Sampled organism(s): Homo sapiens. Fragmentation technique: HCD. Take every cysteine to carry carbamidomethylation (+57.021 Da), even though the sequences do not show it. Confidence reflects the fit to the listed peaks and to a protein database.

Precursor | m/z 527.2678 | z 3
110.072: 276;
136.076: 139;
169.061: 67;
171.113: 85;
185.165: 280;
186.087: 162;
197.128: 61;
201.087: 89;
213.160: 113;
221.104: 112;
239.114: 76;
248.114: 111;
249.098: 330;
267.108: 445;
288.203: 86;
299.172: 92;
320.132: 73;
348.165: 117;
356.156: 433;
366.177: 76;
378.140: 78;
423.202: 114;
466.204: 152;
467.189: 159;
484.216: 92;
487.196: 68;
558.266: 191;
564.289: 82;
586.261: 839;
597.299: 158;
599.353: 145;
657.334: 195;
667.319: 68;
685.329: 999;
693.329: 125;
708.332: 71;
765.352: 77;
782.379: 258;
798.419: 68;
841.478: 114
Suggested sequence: HEVGYVLGQLQHEA
Estimated probability: 99%
Other contenders: none
Mods: none | Elemental formula: C70H106N20O22 | Monoisotopic mass: 1578.7791 Da | Precursor error: +1.6 ppm | Backbone bonds with an ion: 9 of 13 | Measured neutral mass: 1578.782 Da | Residues whose order the peaks leave open: H1-E2, G8-Q9, H12-A14
Fragment matches: 110.072 [imm. H], 136.076 [imm. Y], 171.113 [internal LG], 185.165 [internal VL-CO], 186.087 [internal GQ], 201.087 [y2-H2O], 213.160 [internal VL], 239.114 [a2], 249.098 [b2-H2O], 267.108 [b2], 299.172 [internal LGQ], 348.165 [b3-H2O], 356.156 [y3], 366.177 [b3], 423.202 [b4], 466.204 [y4-H2O], 467.189 [y4-NH3], 484.216 [y4], 558.266 [a5], 586.261 [b5], 597.299 [y5], 657.334 [a6], 667.319 [b6-H2O], 685.329 [b6], 708.332 [y6-NH3], 765.352 [y7-NH3], 782.379 [y7], 798.419 [b7]